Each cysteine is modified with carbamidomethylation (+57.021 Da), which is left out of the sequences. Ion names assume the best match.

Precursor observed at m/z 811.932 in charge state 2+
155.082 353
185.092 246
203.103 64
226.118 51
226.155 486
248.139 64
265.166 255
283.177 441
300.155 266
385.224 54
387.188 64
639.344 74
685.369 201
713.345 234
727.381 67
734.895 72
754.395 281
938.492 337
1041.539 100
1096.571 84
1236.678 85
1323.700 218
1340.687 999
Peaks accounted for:
* 203.103 = y2
* 300.155 = y3
* 387.188 = y4
* 713.345 = y7
* 938.492 = y9
* 1096.571 = y11
* 1340.687 = y13
* 734.895 = y14++
* 155.082 = b2
* 283.177 = b3
* 685.369 = b7
* 1236.678 = b12
* 1323.700 = b13
* 754.395 = b15++
* 185.092 = y2-H2O
* 265.166 = b3-H2O
* 226.118 = int PQ
* 226.155 = int PK
* 639.344 = int PKPQTS
What it could be:
1. GPKPFSAPKPQTSPSP, 99%
Molecular formula: C74H115N19O22
Source protein: Adenylyl cyclase-associated protein 1 (Cap1, P40124)
Location: 295-310
Order not shown by the fragments: G1-P2, P4-F5, S6-A7, P8-K9, P10-T12

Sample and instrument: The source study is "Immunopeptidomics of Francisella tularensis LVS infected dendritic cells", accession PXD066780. A protease was not used on the sample before the peptides were measured. Source instrument: Q Exactive.